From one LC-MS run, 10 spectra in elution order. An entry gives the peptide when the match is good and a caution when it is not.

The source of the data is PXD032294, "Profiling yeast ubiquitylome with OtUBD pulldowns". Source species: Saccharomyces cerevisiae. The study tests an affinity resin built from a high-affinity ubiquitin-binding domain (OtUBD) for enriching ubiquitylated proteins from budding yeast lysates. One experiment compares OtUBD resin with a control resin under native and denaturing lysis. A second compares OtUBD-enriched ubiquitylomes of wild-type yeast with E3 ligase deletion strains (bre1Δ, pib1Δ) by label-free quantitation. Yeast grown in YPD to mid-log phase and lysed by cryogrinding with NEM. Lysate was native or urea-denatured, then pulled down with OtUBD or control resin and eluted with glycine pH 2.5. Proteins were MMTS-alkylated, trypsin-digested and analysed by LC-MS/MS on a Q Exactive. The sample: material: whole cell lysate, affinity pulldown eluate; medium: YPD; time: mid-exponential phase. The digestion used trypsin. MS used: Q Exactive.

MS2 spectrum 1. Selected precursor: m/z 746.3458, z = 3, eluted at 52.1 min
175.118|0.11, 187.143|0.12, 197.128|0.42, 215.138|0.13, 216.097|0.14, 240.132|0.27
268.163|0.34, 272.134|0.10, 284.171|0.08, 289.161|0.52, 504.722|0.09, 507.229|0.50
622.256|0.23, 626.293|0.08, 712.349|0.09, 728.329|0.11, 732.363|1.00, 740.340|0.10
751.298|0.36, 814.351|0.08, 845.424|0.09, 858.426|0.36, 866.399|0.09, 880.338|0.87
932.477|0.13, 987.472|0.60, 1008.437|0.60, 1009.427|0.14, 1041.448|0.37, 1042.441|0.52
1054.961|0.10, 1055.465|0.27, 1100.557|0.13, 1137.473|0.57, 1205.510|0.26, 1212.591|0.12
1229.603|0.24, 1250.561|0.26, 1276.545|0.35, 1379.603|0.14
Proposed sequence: KGESQTNIEIEKEEDW(+31.99)NR
Match probability: 0.90
Intensity explained: 54%
Cleavages seen: 11 of 17
Protein's organism: Saccharomyces cerevisiae
Fragment matches:
- 175.118: y1+
- 216.097: int SQ
- 272.134: y2-NH3+
- 289.161: y2+
- 504.722: y7++
- 507.229: y3+
- 622.256: y4+
- 740.340: precursor-H2O+++
- 751.298: y5+
- 858.426: b8+
- 880.338: y6+
- 987.472: b9+
- 1008.437: y7+
- 1054.961: y17++
- 1100.557: b10+
- 1137.473: y8+
- 1229.603: b11+
- 1250.561: y9+
- 1379.603: y10+

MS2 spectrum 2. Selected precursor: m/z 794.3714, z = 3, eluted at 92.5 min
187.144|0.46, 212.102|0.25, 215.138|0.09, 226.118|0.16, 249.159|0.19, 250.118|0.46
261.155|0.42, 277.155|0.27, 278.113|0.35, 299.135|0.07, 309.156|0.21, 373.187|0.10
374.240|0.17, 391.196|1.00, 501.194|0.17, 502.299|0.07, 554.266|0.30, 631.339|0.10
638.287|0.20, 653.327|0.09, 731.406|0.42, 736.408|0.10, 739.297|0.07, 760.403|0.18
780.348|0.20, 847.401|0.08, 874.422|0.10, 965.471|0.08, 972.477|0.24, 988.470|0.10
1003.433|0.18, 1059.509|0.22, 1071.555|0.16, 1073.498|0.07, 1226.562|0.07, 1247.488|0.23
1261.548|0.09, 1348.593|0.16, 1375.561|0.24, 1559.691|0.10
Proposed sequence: NYLYVPAPNSSDANDQEQINK as its M+1 isotope
Match probability: 0.99
Intensity explained: 60%
Cleavages seen: 13 of 20
Protein's organism: Saccharomyces cerevisiae
Fragment matches:
- 212.102: int PN
- 249.159: int YL-CO
- 250.118: a2+
- 261.155: y2+
- 277.155: int YL
- 278.113: b2+
- 299.135: int PNS
- 373.187: b3-H2O+
- 374.240: y3+
- 391.196: b3+
- 501.194: int DQEQ
- 502.299: y4+
- 554.266: b4+
- 631.339: y5+
- 653.327: b5+
- 780.348: y14++
- 874.422: y7+
- 988.470: y8+
- 1059.509: y9+
- 1348.593: y12+
- 1559.691: y14+

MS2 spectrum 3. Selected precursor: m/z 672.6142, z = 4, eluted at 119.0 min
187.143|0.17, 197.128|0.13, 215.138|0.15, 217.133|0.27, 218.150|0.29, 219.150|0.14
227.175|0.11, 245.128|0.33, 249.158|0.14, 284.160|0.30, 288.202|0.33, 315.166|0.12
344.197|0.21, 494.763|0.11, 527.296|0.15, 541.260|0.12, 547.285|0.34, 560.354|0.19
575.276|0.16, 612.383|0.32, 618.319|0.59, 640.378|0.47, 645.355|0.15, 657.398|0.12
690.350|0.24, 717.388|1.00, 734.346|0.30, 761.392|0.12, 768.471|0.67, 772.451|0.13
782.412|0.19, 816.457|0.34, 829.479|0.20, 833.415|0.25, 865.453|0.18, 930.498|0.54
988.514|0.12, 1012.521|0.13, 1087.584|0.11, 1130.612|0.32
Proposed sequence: LREQLKPFVVDSVVFM(+15.99)HNAIEAK as its M+1 isotope
Match probability: 0.90
Intensity explained: 25%
Cleavages seen: 6 of 22
Protein's organism: Saccharomyces cerevisiae
Fragment matches:
- 218.150: y2+
- 527.296: b4+
- 612.383: a5+
- 640.378: b5+
- 645.355: y6+
- 768.471: b6+
- 782.412: y7+
- 865.453: y8-CH4SO+
- 1012.521: y9-CH4SO+

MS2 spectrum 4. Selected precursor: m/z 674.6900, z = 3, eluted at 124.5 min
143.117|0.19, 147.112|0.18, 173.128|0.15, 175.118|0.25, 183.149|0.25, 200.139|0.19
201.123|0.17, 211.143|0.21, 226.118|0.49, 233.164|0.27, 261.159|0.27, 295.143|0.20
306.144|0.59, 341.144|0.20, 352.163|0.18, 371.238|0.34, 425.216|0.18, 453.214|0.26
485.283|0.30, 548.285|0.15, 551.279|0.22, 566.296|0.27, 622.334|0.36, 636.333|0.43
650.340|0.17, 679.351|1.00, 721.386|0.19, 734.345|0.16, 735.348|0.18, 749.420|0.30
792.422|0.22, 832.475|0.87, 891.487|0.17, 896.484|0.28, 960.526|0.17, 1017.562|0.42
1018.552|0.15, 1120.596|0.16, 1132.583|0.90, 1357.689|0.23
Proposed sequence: TGFFLVPQN(+0.98)GQPLHNPVR
Match probability: 0.98
Intensity explained: 70%
Cleavages seen: 12 of 17
Protein's organism: Saccharomyces cerevisiae
Fragment matches:
- 175.118: y1+
- 183.149: int PL-CO
- 211.143: int PL
- 226.118: int PQ
- 233.164: int FL-CO
- 261.159: int FL
- 295.143: int FF
- 306.144: b3+
- 341.144: int PQN(+0.98)
- 352.163: int GFF
- 371.238: y3+
- 425.216: a4+
- 453.214: b4+
- 485.283: y4+
- 548.285: b5-H2O+
- 566.296: b5+
- 622.334: y5+
- 679.351: y12++
- 832.475: y7+
- 960.526: y8+
- 1017.562: y9+
- 1132.583: y10+
- 1357.689: y12+

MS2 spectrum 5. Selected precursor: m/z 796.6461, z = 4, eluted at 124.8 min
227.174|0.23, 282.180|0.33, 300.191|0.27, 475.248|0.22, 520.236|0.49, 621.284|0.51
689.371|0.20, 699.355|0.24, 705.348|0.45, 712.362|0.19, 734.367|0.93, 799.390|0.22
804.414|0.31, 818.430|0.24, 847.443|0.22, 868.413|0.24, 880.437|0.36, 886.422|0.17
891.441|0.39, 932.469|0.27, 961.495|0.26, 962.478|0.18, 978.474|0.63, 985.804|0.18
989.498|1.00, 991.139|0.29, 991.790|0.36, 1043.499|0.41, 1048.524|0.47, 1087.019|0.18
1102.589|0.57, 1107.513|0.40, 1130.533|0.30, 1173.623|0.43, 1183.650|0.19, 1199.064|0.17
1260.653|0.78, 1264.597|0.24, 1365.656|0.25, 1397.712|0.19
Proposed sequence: VLSLSSSLHSSPNN(+0.98)SGFAHSALGNLSNESLR
Match probability: 0.55
Not ruled out: VLSLSSSLHSSPN(+0.98)NSGFAHSALGNLSNESLR [0.40]
The peaks do not settle the modification site.
Protein's organism: Saccharomyces cerevisiae
Fragment matches for the leading candidate:
- 282.180: b3-H2O+
- 300.191: b3+
- 699.355: y13++
- 705.348: y6+
- 818.430: y7+
- 880.437: y17++
- 932.469: y8+
- 989.498: y9+
- 991.139: y29+++
- 1043.499: y20++
- 1087.019: y21++
- 1102.589: y10+
- 1130.533: y22++
- 1173.623: y11+
- 1199.064: y23++
- 1260.653: y12+
- 1397.712: y13+

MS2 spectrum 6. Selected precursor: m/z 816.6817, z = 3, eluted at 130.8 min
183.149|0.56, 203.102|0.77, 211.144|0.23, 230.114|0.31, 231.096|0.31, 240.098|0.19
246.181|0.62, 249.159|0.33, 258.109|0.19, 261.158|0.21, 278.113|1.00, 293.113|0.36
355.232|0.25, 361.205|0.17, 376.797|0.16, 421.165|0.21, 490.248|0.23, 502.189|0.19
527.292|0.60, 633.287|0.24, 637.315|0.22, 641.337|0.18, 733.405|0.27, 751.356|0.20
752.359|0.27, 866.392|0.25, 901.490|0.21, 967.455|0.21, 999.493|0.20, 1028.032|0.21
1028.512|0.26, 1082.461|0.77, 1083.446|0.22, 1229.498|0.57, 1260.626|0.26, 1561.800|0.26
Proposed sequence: TEGSYIYEQFM(+15.99)DTDNFEDVK as its M+1 isotope
Match probability: 0.99
Intensity explained: 40%
Cleavages seen: 9 of 19
Protein's organism: Saccharomyces cerevisiae
Fragment matches:
- 203.102: a2+
- 231.096: b2+
- 246.181: y2+
- 361.205: y3+
- 490.248: y4+
- 633.287: b6-H2O+
- 637.315: y5+
- 751.356: y6+
- 752.359: y6+ isotope
- 866.392: y7+
- 1082.461: y9+
- 1229.498: y10+

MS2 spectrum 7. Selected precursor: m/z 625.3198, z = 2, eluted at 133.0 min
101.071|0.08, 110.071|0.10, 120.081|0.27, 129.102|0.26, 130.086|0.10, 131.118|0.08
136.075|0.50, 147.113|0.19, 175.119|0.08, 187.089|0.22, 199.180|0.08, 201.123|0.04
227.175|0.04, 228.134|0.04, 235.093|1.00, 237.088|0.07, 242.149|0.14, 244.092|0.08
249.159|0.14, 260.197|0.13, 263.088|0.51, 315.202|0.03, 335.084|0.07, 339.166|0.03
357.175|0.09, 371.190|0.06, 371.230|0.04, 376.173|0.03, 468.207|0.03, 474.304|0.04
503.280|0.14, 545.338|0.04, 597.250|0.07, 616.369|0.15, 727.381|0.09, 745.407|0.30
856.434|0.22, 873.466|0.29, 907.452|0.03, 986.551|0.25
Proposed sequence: C(+45.99)LLQEINELK as its M+1 isotope
Match probability: 0.99
Intensity explained: 69%
Cleavages seen: 7 of 9
Protein's organism: Saccharomyces cerevisiae
Fragment matches:
- 101.071: imm(Q)
- 129.102: y1-H2O+
- 130.086: y1-NH3+
- 147.113: y1+
- 199.180: int LL-CO
- 227.175: int LL
- 228.134: int IN
- 235.093: a2+
- 242.149: int LQ
- 244.092: int NE
- 260.197: y2+
- 263.088: b2+
- 339.166: int EIN-H2O
- 357.175: int EIN
- 371.190: int LQE
- 371.230: y3-H2O+
- 376.173: b3+
- 503.280: y4+
- 616.369: y5+
- 745.407: y6+
- 856.434: y7-NH3+
- 873.466: y7+
- 986.551: y8+

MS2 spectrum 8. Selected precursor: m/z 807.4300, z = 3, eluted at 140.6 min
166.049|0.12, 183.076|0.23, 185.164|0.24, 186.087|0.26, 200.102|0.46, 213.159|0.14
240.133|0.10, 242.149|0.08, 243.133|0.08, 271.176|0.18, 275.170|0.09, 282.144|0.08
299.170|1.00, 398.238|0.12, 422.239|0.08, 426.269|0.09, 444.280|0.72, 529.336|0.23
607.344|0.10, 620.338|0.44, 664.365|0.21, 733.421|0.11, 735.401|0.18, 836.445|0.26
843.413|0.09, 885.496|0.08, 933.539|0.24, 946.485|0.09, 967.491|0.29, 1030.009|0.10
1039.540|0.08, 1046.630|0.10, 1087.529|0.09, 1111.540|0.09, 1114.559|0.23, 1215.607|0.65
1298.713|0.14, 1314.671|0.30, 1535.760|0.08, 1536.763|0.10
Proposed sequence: VLQSVLEIYDDEKN(+0.98)IEPALTK as its M+2 isotope
Match probability: 0.50
Not ruled out: VLQ(+0.98)SVLEIYDDEKNIEPALTK as its M+2 isotope [0.10]; VLQSVLEIYDDEKNIEPALTK as its M+3 isotope [0.10]; anything else [0.30]
A deamidated peptide is hard to tell from a heavier isotope of the unmodified one.
Fragment matches for the leading candidate:
- 185.164: a2+
- 213.159: b2+
- 529.336: y5+
- 946.485: y16++
- 1039.540: y18++
- 1536.763: y13+

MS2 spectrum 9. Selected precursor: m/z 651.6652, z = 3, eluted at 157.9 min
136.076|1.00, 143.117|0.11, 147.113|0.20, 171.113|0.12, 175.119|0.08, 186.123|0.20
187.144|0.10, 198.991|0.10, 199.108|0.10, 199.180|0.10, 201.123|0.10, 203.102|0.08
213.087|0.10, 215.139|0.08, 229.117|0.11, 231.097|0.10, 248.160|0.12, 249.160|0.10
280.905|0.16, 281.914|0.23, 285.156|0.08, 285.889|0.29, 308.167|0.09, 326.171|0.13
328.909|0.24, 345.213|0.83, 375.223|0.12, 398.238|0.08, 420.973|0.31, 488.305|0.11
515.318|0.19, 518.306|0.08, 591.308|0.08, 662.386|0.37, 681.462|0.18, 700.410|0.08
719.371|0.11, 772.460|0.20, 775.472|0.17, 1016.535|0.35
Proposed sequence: ETLVEYDYYLFGIPTK as its M+2 isotope
Match probability: 0.90
Intensity explained: 56%
Cleavages seen: 7 of 15
Protein's organism: Saccharomyces cerevisiae
Fragment matches:
- 136.076: imm(Y)
- 143.117: int GI-CO
- 147.113: y1+
- 171.113: int GI
- 187.144: int TL-CO
- 199.108: int PT
- 201.123: int VE-CO
- 203.102: a2+
- 213.087: b2-H2O+
- 215.139: int TL
- 229.117: int VE
- 231.097: b2+
- 248.160: y2+
- 249.160: y5-H2O++
- 326.171: b3-H2O+
- 345.213: y3+
- 515.318: y5+
- 662.386: y6+
- 775.472: y7+

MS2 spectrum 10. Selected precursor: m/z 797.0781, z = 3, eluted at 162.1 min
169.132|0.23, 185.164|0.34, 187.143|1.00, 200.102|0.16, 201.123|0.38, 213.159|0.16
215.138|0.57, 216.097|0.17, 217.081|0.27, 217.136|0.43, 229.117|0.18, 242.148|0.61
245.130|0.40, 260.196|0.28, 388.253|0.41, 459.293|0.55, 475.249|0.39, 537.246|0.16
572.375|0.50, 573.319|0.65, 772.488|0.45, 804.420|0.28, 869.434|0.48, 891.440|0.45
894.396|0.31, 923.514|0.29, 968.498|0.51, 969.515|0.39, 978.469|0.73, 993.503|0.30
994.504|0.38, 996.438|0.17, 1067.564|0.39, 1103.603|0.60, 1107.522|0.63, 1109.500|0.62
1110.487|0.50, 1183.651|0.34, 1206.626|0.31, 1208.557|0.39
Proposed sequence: VAQQVVDEVVLVNTDEIC(+45.99)AAVK as its M+1 isotope
Match probability: 0.90
Intensity explained: 20%
Cleavages seen: 8 of 21
Protein's organism: Saccharomyces cerevisiae
Fragment matches:
- 388.253: y4+
- 537.246: y5+
- 869.434: b8+
- 894.396: y8+
- 968.498: b9+
- 1067.564: b10+
- 1109.500: y10+
- 1208.557: y11+